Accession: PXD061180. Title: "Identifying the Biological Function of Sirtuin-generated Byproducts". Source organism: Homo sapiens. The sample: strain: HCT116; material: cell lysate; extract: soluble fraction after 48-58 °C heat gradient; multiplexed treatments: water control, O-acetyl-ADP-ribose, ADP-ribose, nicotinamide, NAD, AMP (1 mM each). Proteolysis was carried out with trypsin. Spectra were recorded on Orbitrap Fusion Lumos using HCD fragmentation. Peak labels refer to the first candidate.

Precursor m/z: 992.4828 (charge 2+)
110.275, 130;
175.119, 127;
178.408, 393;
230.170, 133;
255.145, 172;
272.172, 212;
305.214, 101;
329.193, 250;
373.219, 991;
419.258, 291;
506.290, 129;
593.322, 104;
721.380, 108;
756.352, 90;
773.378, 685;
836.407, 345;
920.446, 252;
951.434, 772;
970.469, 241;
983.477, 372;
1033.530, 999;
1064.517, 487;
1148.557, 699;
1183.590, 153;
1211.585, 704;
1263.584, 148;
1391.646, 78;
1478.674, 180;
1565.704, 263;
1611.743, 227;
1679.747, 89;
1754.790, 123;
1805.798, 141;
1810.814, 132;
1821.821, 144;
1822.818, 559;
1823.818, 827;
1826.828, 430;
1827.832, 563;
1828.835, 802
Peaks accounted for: y1 (175.119) | y2 (272.172) | y3 (373.219) | y7 (773.378) | y8 (920.446) | y9 (1033.530) | y10 (1148.557) | y11 (1263.584) | y12 (1391.646) | y13 (1478.674) | y14 (1565.704) | b1 (419.258) | b2 (506.290) | b3 (593.322) | b4 (721.380) | b5 (836.407) | b6 (951.434) | b7 (1064.517) | b8 (1211.585) | b12 (1611.743) | y2-NH3 (255.145) | y7-NH3 (756.352) | a8 (1183.590) | parent-H2O++ (983.477) | whole tag (305.214)
Potential peptides:
1. [TMTpro]-NSSQDDLFPTSDTPR (confidence 99%)
Modified residues: a TMTpro tag on the N-terminus; Molecular formula: C77[13C]7H131N21[15N]2O32; Error: +0.2 ppm; Cleavages seen: 11 of 14; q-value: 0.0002; Neutral mass: 1982.951 Da